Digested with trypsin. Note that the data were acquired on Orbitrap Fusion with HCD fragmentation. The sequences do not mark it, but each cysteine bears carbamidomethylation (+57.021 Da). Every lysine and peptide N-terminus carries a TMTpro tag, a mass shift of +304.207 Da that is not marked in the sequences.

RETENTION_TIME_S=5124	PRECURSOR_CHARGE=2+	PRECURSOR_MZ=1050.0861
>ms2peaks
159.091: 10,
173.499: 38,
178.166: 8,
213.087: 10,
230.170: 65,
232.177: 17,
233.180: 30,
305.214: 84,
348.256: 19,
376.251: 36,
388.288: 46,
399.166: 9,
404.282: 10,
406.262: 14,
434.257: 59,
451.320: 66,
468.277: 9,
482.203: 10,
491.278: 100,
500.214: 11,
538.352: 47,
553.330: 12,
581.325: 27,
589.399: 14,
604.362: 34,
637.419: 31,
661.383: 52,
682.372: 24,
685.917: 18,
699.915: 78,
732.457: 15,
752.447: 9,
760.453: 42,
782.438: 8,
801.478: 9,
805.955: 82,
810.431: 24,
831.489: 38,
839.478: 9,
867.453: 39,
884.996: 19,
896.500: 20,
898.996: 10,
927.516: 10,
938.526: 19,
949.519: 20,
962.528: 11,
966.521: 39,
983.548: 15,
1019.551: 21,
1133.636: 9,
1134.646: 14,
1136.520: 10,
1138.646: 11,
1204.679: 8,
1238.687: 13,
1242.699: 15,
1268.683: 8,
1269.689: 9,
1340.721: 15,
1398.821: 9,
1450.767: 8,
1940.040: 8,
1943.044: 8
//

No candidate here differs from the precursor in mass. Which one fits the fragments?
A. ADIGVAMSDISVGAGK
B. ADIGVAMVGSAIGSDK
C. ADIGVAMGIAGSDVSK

(C)
Matched b and y ion counts: 9 for A, 9 for B and 15 for C.

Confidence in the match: 99%
Assigned peaks:
ion	m/z
whole tag	305.214
a_1	348.256
b_1	376.251
y_1	451.320
b_2	491.278
y_2	538.352
b_3	604.362
y_3	637.419
b_4	661.383
a_5	732.457
y_4	752.447
b_5	760.453
b_6	831.489
y_5	839.478
y_6	896.500
y_7-18	949.519
b_7	962.528
b_8	1019.551
y_10	1268.683
y_10 iso1	1269.689